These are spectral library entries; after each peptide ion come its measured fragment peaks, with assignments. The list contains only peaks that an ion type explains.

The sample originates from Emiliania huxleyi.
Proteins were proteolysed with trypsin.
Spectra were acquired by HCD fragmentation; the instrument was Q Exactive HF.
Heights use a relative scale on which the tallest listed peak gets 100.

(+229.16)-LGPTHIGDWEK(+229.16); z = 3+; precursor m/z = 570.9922
110.072 60 H immonium
159.092 4 W immonium
230.170 100 intact tag
315.260 10 a(1)
343.254 19 b(1)
359.215 4 b(5)-H2O++
368.221 5 b(5)++
376.276 32 y(1)
400.276 16 b(2)
487.308 3 y(2)-H2O
505.319 6 y(2)
580.366 13 b(4)-H2O
598.376 25 b(4)
691.398 8 y(3)
863.446 5 y(5)
Estimated probability: 99%

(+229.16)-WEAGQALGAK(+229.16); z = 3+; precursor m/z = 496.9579
101.071 5 Q immonium
230.170 100 intact tag
376.276 74 y(1)
447.313 11 y(2)
504.335 41 y(3)
545.292 16 b(2)
616.330 13 b(3)
617.419 5 y(4)
673.352 8 b(4)
801.410 8 b(5)
872.446 5 b(6)
Estimated probability: 99%

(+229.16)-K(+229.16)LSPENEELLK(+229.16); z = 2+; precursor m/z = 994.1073
230.170 100 intact tag
359.250 2 y(1)-NH3
376.276 35 y(1)
489.360 19 y(2)
559.434 13 a(1)
564.345 3 b(6)++
587.428 39 b(1)
602.444 13 y(3)
628.866 10 b(7)++
644.356 20 y(9)++
672.518 5 a(2)
693.386 3 b(8)++
700.512 10 b(2)
731.487 3 y(4)
759.549 3 a(3)
769.533 3 b(3)-H2O
787.545 7 b(3)
974.574 3 y(6)
1013.639 3 b(5)
1127.683 5 b(6)
1200.669 7 y(8)
Estimated probability: 99%

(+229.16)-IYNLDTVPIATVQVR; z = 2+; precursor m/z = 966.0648
136.076 11 Y immonium
158.093 5 y(1)-NH3
175.119 12 y(1)
183.149 14 internal PI-CO
200.140 2 internal NL-CO
211.144 7 internal PI
228.134 5 internal NL
230.170 100 intact tag
278.114 3 internal YN
282.182 5 internal PIA
315.260 25 a(1)
343.254 26 b(1)
383.229 3 internal PIAT
478.324 3 a(2)
506.318 9 b(2)
592.367 3 a(3)
620.361 12 b(3)
848.472 13 b(5)
883.536 12 y(8)
931.510 5 b(6)-H2O
949.519 6 b(6)
1030.575 3 b(7)-H2O
1048.589 6 b(7)
1083.653 10 y(10)
Estimated probability: 99%

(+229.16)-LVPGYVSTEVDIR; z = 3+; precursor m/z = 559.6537
102.055 9 E immonium
136.076 100 Y immonium
155.082 6 internal PG
158.093 8 y(1)-NH3
175.119 36 y(1)
201.124 12 internal EV-CO
229.119 6 internal EV
230.170 99 intact tag
271.177 8 y(2)-NH3
288.203 92 y(2)
315.260 21 a(1)
343.255 64 b(1)
414.328 9 a(2)
442.323 74 b(2)
502.298 7 y(4)
596.397 52 b(4)
631.342 6 y(5)
731.466 17 a(5)
759.461 22 b(5)
819.421 9 y(7)
Estimated probability: 99%

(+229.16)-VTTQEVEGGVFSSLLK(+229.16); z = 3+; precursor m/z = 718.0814
102.056 5 E immonium
120.081 40 F immonium
183.113 9 internal SL-H2O
201.124 5 internal SL
229.119 7 internal EV
230.171 38 intact tag
244.093 5 internal EGG
329.239 11 b(1)
376.276 98 y(1)
430.287 10 b(2)
489.360 100 y(2)
513.324 8 b(3)-H2O
531.335 11 b(3)
602.445 16 y(3)
659.393 22 b(4)
689.476 16 y(4)
776.508 8 y(5)
788.436 43 b(5)
887.505 15 b(6)
923.578 5 y(6)
1016.548 7 b(7)
1130.590 13 b(9)
Estimated probability: 99%